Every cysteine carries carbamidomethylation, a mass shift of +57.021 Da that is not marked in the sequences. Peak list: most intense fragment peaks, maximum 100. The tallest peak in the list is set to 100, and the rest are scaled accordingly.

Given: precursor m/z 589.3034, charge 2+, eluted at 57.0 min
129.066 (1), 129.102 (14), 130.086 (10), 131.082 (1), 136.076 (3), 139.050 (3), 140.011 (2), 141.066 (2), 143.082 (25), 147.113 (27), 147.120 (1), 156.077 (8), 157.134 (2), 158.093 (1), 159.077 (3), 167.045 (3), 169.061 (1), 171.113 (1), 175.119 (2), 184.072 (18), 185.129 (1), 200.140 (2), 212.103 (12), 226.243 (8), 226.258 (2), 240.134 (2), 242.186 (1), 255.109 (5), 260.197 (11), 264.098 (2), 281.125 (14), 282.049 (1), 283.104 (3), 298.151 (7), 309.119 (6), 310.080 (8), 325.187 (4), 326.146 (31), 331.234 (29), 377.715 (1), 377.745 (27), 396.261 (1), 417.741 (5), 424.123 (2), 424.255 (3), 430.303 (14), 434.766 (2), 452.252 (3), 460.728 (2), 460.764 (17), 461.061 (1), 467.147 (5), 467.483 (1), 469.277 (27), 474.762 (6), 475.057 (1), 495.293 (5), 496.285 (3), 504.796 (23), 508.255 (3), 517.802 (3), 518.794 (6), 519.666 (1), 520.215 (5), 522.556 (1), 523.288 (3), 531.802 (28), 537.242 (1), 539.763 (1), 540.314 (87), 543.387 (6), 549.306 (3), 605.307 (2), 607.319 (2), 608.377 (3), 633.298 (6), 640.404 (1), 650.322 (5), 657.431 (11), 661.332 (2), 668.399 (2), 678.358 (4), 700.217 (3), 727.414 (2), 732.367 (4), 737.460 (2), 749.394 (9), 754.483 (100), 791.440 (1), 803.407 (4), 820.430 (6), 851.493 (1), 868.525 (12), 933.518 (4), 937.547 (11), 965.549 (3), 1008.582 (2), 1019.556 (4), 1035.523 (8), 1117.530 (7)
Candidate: AAS[+79.9663]NPNLVALK
Assignment confidence: 50%
Alternative assignments: AAS[+79.9663]NPNIVALK 50%
I/L variants: identical fragment masses.
Neutral mass: 1176.592 Da
Ions assigned (first sequence):
129.102  y1-H2O
130.086  y1-NH3
143.082  b2
147.113  y1
157.134  internal AL-CO
171.113  internal VA
185.129  internal AL
212.103  b3-H3PO4
242.186  y2-H2O
260.197  y2
282.049  internal S[+79.9663]N
310.080  b3
325.187  internal PNL
326.146  b4-H3PO4
331.234  y3
377.745  y7 2+
424.123  b4
424.255  internal PNLV
430.303  y4
434.766  y8 2+
469.277  y9-H3PO4 2+
495.293  internal PNLVA
504.796  y10-H3PO4 2+
537.242  b6-H3PO4
540.314  parent-H3PO4 2+
543.387  y5
608.377  internal PNLVAL
640.404  y6-NH3
650.322  b7-H3PO4
657.431  y6
737.460  y7-NH3
749.394  b8-H3PO4
754.483  y7
820.430  b9-H3PO4
851.493  y8-NH3
868.525  y8
933.518  b10-H3PO4
937.547  y9-H3PO4
1008.582  y10-H3PO4
1035.523  y9

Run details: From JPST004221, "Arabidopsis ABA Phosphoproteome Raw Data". The sample was sourced from Arabidopsis thaliana. The sample: strain: Col-0; genotype: wild type; material: shoot; treatment: abscisic acid (ABA); dose: 50 µM; time: 90 min; extract: phosphopeptide enrichment (HAMMOC). Proteins were digested with trypsin. These are HCD spectra acquired on Q Exactive.